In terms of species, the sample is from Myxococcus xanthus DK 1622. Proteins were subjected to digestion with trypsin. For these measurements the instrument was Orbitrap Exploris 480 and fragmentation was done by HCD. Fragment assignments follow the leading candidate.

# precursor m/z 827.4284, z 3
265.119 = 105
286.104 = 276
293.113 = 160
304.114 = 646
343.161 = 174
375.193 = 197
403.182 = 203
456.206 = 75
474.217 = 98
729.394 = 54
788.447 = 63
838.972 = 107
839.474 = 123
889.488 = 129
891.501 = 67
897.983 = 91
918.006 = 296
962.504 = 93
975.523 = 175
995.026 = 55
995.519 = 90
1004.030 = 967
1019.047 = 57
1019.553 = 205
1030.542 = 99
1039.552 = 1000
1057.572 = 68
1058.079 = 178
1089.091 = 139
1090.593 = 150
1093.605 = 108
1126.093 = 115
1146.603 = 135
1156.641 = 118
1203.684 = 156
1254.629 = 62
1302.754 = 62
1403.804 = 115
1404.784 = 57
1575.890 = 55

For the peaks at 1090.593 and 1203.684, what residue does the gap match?
Gap 113.091: leucine or isoleucine (L/I), residue mass 113.084.

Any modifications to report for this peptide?
Negative.

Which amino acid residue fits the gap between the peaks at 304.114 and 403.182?
The interval measures 99.068 and matches valine (V), residue mass 99.068.

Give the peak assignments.
y8	891.501
y9	1019.553
y10	1090.593
y11	1203.684
y12	1302.754
y13	1403.804
y15	1575.890
y15(2+)	788.447
y16(2+)	838.972
y17(2+)	889.488
y18(2+)	918.006
y19(2+)	975.523
y20(2+)	1004.030
y21(2+)	1039.552
y22(2+)	1089.091
y23(2+)	1146.603
b3	304.114
b4	403.182
b5	474.217
y20-H2O(2+)	995.026
y20-NH3(2+)	995.519
y21-H2O(2+)	1030.542
b3-H2O	286.104
b5-H2O	456.206
internal DVAG	343.161
y16(2+) M+1	839.474

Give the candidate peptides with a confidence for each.
1) TSDVAGDGTTTATVLAQAIFREGAK	0.99